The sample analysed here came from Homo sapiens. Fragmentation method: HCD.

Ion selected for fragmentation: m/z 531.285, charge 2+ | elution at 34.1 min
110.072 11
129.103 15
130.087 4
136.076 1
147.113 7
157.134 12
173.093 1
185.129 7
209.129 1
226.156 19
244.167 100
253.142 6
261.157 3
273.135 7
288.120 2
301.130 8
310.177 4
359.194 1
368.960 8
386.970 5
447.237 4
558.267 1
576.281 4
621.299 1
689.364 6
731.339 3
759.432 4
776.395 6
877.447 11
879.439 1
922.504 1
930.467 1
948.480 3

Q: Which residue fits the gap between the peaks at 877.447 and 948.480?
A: It works out to 71.033, which fits alanine (A) (residue mass 71.037).

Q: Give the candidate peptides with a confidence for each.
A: LATSLEHYK (0.99)

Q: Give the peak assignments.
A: 110.072 = imm. H, 129.103 = y1-H2O+, 130.087 = y1-NH3+, 136.076 = imm. Y, 147.113 = y1+, 157.134 = a2+, 185.129 = b2+, 310.177 = y2+, 447.237 = y3+, 558.267 = y4-H2O+, 576.281 = y4+, 689.364 = y5+, 776.395 = y6+, 877.447 = y7+, 930.467 = y8-H2O+, 948.480 = y8+

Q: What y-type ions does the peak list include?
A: y1, y2, y3, y4, y5, y6, y7 and y8.

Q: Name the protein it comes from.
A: KIF-binding protein (KIFBP, Q96EK5), residues 569 to 577.

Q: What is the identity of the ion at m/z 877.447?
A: The ion at m/z 877.447 is y7+, corresponding to the last 7 residues (TSLEHYK), charge 1+.

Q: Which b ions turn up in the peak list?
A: b2.